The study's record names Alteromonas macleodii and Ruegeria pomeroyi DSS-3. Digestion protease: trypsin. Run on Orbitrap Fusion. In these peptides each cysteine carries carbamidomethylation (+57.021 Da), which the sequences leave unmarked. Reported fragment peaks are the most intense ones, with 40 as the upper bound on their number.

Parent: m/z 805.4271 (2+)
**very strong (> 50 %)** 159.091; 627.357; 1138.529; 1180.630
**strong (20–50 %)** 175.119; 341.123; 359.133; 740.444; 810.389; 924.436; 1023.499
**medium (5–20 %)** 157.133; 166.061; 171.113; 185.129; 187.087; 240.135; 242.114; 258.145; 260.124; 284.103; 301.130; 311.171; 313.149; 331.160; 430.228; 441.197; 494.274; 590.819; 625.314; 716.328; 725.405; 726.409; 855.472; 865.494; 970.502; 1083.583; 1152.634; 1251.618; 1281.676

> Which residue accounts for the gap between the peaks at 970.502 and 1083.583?
The gap equals 113.081 and corresponds to leucine or isoleucine (L/I), which has a residue mass of 113.084.

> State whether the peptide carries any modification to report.
Negative.

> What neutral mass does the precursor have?
1608.840 Da; that is (m/z − 1.00728) times 2.

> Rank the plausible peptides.
AVSATPLDDIPGVGAAR [high, 99%]

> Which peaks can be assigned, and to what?
b2 at 171.113; y1 at 175.119; b3-H2O at 240.135; int(SAT-H2O) at 242.114; b3 at 258.145; int(SAT) at 260.124; b4-H2O at 311.171; b5 at 430.228; int(PLDD) at 441.197; y12 2+ at 590.819; y7 at 627.357; y8 at 740.444; y9 at 855.472; y10 at 970.502; y11 at 1083.583; y12 at 1180.630; y13 at 1281.676
Likely also present: GDWIDVNGQMGYVR/2 at m/z 805.37, with b3 at 359.133; y4 at 494.274; y5 at 625.314; y7 at 810.389; y8 at 924.436; y9 at 1023.499; y10 at 1138.529; y11 at 1251.618